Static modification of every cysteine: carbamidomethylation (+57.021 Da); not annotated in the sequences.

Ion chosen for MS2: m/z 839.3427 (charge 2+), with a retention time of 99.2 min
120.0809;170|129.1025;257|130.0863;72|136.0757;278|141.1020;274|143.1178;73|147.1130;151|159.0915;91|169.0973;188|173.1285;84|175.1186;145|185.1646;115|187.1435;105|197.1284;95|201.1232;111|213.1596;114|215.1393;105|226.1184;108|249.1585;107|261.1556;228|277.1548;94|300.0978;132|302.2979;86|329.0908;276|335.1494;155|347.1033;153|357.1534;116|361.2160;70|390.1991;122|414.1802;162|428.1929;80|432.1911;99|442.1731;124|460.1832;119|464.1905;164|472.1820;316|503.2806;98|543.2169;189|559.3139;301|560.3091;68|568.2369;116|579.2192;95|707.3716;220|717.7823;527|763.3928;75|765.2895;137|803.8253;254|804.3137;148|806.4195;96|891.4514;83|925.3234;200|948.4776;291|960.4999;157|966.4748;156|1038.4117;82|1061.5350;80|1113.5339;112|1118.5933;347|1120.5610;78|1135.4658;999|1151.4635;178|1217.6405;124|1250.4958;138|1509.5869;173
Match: APGW[Oxidation]DPLCWDECR, 90%
Chemical formula: C72H100N20O23S2; Precursor error: -0.2 ppm; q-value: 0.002; From protein: IgGFc-binding protein (FCGBP, Q9Y6R7); Measured neutral mass: 1676.671 Da; Order taken from the database: C8-W9
Fragment ions:
120.0809;170 ?|129.1025;257 ?|130.0863;72 ?|136.0757;278 ?|141.1020;274 a2|143.1178;73 ?|147.1130;151 ?|159.0915;91 immonium W|169.0973;188 b2|173.1285;84 ?|175.1186;145 y1|185.1646;115 ?|187.1435;105 ?|197.1284;95 ?|201.1232;111 ?|213.1596;114 ?|215.1393;105 ?|226.1184;108 b3|249.1585;107 ?|261.1556;228 ?|277.1548;94 ?|300.0978;132 ?|302.2979;86 ?|329.0908;276 ?|335.1494;155 y2|347.1033;153 ?|357.1534;116 int PGW[Oxidation]|361.2160;70 ?|390.1991;122 ?|414.1802;162 ?|428.1929;80 b4|432.1911;99 ?|442.1731;124 ?|460.1832;119 ?|464.1905;164 y3|472.1820;316 int PGW[Oxidation]D|503.2806;98 ?|543.2169;189 b5|559.3139;301 ?|560.3091;68 ?|568.2369;116 y8++|579.2192;95 y4|707.3716;220 ?|717.7823;527 y10-H2O++|763.3928;75 ?|765.2895;137 ?|803.8253;254 y12++|804.3137;148 ?|806.4195;96 ?|891.4514;83 ?|925.3234;200 y6|948.4776;291 ?|960.4999;157 ?|966.4748;156 ?|1038.4117;82 y7|1061.5350;80 ?|1113.5339;112 ?|1118.5933;347 ?|1120.5610;78 ?|1135.4658;999 y8|1151.4635;178 ?|1217.6405;124 ?|1250.4958;138 y9|1509.5869;173 y11

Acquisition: Proteolytic enzyme: trypsin.